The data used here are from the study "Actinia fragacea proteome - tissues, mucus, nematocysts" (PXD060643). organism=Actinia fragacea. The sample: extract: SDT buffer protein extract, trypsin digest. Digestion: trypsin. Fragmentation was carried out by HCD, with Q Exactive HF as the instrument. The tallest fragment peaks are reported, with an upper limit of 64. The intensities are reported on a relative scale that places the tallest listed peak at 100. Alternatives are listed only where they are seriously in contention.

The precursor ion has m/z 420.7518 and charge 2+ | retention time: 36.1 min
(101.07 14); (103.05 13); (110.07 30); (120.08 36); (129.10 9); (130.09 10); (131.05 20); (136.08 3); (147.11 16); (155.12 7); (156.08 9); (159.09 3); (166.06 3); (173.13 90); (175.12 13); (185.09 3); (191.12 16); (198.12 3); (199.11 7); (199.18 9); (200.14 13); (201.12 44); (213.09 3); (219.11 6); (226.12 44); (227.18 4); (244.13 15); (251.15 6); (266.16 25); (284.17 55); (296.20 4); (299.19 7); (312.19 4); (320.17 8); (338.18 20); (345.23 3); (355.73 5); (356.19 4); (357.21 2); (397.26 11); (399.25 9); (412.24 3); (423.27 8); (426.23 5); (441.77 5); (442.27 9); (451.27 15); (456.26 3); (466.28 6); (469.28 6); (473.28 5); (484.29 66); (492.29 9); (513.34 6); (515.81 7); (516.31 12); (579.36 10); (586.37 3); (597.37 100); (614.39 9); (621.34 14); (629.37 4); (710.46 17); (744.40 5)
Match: [+43.0058]-SLLSIHK
Conf.: 85%
Other candidates: another sequence or form (confidence 15%)
Modified residues: carbamylation on the N-terminus
Elemental formula: C37H65N11O11
Theoretical neutral mass: 839.4865 Da
Error: +3.0 ppm
Explained intensity: 71%
Bond coverage: 6 of 6
Neutral mass: 839.489 Da
Order not shown by the fragments: none
Explained peaks: 103.05 a1; 110.07 imm. H; 129.10 y1-H2O; 130.09 y1-NH3; 131.05 b1; 147.11 y1; 173.13 internal LS-CO; 199.18 internal LL-CO; 201.12 internal LS; 226.12 b2-H2O; 227.18 internal LL; 244.13 b2; 251.15 internal IH; 266.16 y2-H2O; 284.17 y2; 299.19 y5^2+; 320.17 internal SIH-H2O; 338.18 internal SIH; 355.73 y6^2+; 357.21 b3; 397.26 y3; 412.24 parent-NH3^2+; 426.23 b4-H2O; 451.27 internal LSIH; 466.28 y4-H2O; 484.29 y4; 579.36 y5-H2O; 597.37 y5; 710.46 y6